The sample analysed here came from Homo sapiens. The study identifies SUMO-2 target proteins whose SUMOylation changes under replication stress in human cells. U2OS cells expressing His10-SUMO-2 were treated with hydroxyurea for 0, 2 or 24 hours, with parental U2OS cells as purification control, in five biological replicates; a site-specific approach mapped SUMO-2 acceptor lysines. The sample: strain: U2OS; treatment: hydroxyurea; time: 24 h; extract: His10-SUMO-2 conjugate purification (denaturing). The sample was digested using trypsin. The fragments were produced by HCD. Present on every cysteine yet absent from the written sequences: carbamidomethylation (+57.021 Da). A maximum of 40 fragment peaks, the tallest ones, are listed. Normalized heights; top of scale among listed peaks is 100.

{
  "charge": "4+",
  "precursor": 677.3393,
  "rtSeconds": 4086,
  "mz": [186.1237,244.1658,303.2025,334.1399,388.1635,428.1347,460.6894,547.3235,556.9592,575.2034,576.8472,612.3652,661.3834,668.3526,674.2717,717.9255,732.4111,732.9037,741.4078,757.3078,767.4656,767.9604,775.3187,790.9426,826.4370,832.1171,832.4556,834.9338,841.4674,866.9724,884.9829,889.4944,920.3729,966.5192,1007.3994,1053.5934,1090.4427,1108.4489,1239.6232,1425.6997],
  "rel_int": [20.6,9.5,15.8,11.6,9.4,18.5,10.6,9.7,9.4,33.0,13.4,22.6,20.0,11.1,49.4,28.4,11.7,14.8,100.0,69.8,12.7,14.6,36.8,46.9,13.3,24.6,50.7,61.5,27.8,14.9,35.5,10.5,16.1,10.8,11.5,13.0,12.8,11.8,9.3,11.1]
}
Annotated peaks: y3 +GVK at 303.2025, y11++ at 576.8472, y12++ +A at 612.3652, y14++ +EE at 741.4078, y15++ +V at 790.9426, y16++ +T at 841.4674, y17++ +S at 884.9829, y18++ +Y at 966.5192, b3 +[+43.0058]-SHC at 428.1347, b4 +F at 575.2034, b5 +V at 674.2717, b6 +T at 775.3187, b6++ at 388.1635, y16-H2O++ at 832.4556, b6-H2O at 757.3078, b7-H2O at 920.3729, b7-H2O++ at 460.6894, b8-H2O at 1007.3994, b9-H2O at 1108.4489
Likeliest peptide: [+43.0058]-SHCFVTYSTVEEAVATRTALHGVK
Conf.: probable, 90%
Formula: C117H184N34O38S | Monoisotopic mass: 2705.3231 Da | Share of listed intensity explained: 63% | Protein's organism: Homo sapiens | Observed mass: 2705.328 Da